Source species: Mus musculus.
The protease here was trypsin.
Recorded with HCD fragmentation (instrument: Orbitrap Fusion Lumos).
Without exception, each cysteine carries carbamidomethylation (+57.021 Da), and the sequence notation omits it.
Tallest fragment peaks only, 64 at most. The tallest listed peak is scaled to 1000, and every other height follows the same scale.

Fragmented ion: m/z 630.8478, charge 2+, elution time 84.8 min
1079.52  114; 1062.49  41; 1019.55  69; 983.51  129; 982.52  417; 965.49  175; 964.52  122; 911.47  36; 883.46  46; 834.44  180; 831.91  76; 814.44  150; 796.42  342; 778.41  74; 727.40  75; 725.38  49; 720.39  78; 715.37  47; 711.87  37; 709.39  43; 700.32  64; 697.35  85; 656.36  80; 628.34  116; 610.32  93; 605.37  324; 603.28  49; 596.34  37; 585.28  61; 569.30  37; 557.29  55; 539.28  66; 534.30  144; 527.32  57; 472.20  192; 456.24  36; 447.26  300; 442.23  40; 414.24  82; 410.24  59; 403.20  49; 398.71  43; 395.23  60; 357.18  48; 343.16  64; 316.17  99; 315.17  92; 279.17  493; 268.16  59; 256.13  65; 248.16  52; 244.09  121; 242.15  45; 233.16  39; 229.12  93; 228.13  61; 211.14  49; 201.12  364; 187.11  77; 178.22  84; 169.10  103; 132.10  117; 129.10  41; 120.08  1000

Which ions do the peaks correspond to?
120.08: imm(F); 132.10: y1; 169.10: b2-H2O; 187.11: b2; 228.13: VQ internal; 242.15: QL internal; 256.13: ASP internal; 268.16: b3-H2O; 279.17: y2; 315.17: SVQ internal; 316.17: PAF internal; 403.20: SPAF internal; 414.24: b4; 442.23: QLEA internal; 447.26: y4; 527.32: b5; 534.30: y5; 656.36: b6; 709.39: b7-H2O; 727.40: b7; 796.42: b8-H2O; 814.44: b8; 964.52: b10-H2O; 965.49: b10-NH3; 982.52: b10

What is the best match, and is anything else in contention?
1. VSVQLEASPAFL	99%

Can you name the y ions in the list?
y1, y2, y4 and y5.

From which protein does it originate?
Alpha-2-macroglobulin (A2M, Q7SIH1, Bos taurus), residues 826 to 837.

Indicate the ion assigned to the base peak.
m/z 120.08 = imm(F); the immonium ion of phenylalanine.

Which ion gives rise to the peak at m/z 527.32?
Peak at m/z 527.32, assigned b5: the first 5 residues (VSVQL), charge 1+.